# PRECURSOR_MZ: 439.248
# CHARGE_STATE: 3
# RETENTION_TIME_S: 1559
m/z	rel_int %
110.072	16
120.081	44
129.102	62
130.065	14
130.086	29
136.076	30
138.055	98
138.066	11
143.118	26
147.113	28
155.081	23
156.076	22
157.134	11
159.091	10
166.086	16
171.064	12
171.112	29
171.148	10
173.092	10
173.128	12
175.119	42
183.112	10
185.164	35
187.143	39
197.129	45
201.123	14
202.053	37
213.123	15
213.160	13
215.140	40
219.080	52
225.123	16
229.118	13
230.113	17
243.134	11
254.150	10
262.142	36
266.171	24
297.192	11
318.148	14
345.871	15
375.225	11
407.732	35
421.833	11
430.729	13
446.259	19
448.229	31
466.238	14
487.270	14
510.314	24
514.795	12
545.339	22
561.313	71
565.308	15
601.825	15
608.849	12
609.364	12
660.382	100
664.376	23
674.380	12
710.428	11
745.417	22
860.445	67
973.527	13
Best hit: LGATLDAEELKR, near certain
Modifications: none | Formula: C56H98N16O20 | Explained intensity: 17% | Bond coverage: 8 of 11 | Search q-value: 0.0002
Assigned peaks: {"143.118": "a2", "171.112": "b2", "175.119": "y1", "430.729": "y7++", "487.270": "y8++", "545.339": "y4", "601.825": "y11++", "674.380": "y5", "745.417": "y6", "860.445": "y7", "973.527": "y8"}

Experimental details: Digested with trypsin. For these measurements the instrument was Q Exactive and fragmentation was done by HCD.